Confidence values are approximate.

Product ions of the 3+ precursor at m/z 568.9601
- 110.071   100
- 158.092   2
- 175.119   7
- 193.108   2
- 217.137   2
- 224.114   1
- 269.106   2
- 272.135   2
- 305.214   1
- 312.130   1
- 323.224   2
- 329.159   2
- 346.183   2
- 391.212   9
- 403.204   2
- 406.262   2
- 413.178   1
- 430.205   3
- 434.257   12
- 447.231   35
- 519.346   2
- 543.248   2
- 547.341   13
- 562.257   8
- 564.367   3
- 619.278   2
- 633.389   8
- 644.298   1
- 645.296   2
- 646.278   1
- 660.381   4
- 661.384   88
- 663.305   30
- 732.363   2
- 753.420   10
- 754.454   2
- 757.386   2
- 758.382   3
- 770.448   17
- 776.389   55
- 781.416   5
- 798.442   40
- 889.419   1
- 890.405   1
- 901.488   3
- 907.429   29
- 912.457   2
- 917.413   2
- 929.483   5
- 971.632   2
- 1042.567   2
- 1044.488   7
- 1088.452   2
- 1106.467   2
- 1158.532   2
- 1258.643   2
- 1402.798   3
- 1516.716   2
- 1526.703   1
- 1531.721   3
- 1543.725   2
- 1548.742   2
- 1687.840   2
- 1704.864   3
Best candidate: [TMTpro]-ELNHMLTDTGNR
Confidence in the match: 0.99
PTMs: a TMTpro tag on the N-terminus
Molecular formula: C64[13C]7H118N20[15N]2O24S
Calculated mass: 1703.8586 Da
Error: -0.1 ppm
Explained intensity: 89%
Bond coverage: 10 of 11
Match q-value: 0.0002
From protein: Protein S100-A16 (S100a16, A6J6N9)
Residues: 45-56
Order not shown by the fragments: G10-N11
Peak assignments:
- 110.071   100 (imm(H))
- 158.092   2 (y1-NH3)
- 175.119   7 (y1)
- 193.108   2 (?)
- 217.137   2 (?)
- 224.114   1 (?)
- 269.106   2 (int HM)
- 272.135   2 (y2-NH3)
- 305.214   1 (whole tag)
- 312.130   1 (?)
- 323.224   2 (?)
- 329.159   2 (y3-NH3)
- 346.183   2 (y3)
- 391.212   9 (b4-NH3(2+))
- 403.204   2 (?)
- 406.262   2 (a1)
- 413.178   1 (?)
- 430.205   3 (y4-NH3)
- 434.257   12 (b1)
- 447.231   35 (y4)
- 519.346   2 (a2)
- 543.248   2 (?)
- 547.341   13 (b2)
- 562.257   8 (y5)
- 564.367   3 (?)
- 619.278   2 (?)
- 633.389   8 (a3)
- 644.298   1 (?)
- 645.296   2 (y6-H2O)
- 646.278   1 (y6-NH3)
- 660.381   4 (?)
- 661.384   88 (b3)
- 663.305   30 (y6)
- 732.363   2 (?)
- 753.420   10 (?)
- 754.454   2 (?)
- 757.386   2 (?)
- 758.382   3 (y7-H2O)
- 770.448   17 (a4)
- 776.389   55 (y7)
- 781.416   5 (b4-NH3)
- 798.442   40 (b4)
- 889.419   1 (y8-H2O)
- 890.405   1 (y8-NH3)
- 901.488   3 (a5)
- 907.429   29 (y8)
- 912.457   2 (b5-NH3)
- 917.413   2 (?)
- 929.483   5 (b5)
- 971.632   2 (?)
- 1042.567   2 (b6)
- 1044.488   7 (y9)
- 1088.452   2 (?)
- 1106.467   2 (?)
- 1158.532   2 (y10)
- 1258.643   2 (b8)
- 1402.798   3 (?)
- 1516.716   2 (?)
- 1526.703   1 (?)
- 1531.721   3 (?)
- 1543.725   2 (?)
- 1548.742   2 (?)
- 1687.840   2 (?)
- 1704.864   3 (p)

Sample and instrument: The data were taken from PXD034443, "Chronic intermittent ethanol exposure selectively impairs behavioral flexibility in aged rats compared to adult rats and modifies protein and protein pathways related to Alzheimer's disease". The biological source of the sample is Rattus norvegicus. Enzymatic digestion was performed using trypsin. Data were collected on Q Exactive HF.